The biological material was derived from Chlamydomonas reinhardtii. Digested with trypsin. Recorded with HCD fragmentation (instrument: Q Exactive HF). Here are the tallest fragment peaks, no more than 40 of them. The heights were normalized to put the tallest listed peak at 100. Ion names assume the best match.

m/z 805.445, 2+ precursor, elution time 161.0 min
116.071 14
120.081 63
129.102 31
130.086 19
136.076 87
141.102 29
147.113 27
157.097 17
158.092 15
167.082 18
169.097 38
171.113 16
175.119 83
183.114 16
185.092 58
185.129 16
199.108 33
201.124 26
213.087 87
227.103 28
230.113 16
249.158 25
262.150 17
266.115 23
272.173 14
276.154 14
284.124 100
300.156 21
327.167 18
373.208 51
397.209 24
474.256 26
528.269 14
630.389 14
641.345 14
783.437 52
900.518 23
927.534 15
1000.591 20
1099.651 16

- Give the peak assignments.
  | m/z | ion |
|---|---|
| 147.113 | y_1 +K |
| 276.154 | y_2 +E |
| 373.208 | y_3 +P |
| 474.256 | y_4 +T |
| 213.087 | b_2 +DP |
| 284.124 | b_3 +A |
| 397.209 | b_4 +L |
| 129.102 | y_1-H2O |
| 130.086 | y_1-NH3 |
| 266.115 | b_3-H2O |
| 185.092 | a_2 |
| 300.156 | int(ALD) |

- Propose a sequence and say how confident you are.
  {"DPALDLDLALVTPEK": "confident"}

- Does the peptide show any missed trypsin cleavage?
  No site was missed.

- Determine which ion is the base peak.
  What appears at m/z 284.124 is b_3, namely the first 3 residues (DPA), charge 1+.